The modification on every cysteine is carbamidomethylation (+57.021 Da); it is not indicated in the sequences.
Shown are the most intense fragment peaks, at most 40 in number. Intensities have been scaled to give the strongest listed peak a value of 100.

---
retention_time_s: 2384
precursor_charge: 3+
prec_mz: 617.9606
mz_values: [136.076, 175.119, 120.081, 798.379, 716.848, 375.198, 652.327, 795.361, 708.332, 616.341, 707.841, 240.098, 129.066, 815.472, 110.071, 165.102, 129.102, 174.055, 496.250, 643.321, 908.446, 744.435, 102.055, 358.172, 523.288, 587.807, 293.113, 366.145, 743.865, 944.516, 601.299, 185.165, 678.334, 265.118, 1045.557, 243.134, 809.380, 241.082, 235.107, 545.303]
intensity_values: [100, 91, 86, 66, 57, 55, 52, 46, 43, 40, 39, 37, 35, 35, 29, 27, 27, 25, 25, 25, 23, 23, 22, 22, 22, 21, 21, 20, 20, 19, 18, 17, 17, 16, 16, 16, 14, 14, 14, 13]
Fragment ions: 175.119 y1 +R, 496.250 y4 +ASY, 708.332 y6 +PD, 795.361 y7 +S, 908.446 y8 +L, 743.865 y13 2+, 366.145 b2 +FW(diox), 102.055 E immonium, 110.071 H immonium, 120.081 F immonium, 136.076 Y immonium
Candidate: FW(diox)LQAEHLSPDASYR
Confidence: 90%
Chemical formula: C84H118N22O26 | Precursor mass error: +0.7 ppm | Matched intensity: 39% | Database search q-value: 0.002 | Neutral mass: 1850.860 Da | Residues whose order the peaks leave open: F1-W2, L3-H7, P10-D11, A12-Y14

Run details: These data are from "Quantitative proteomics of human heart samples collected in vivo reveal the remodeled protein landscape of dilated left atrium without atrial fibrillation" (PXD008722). The sample derives from Homo sapiens. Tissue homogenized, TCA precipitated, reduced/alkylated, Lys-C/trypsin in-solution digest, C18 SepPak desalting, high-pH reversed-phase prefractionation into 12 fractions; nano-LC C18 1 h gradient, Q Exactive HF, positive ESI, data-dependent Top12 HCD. The sample: material: right atrium biopsy; clinical group: mitral valve regurgitation; fraction: 5. The protease used was trypsin. The data were collected using HCD fragmentation.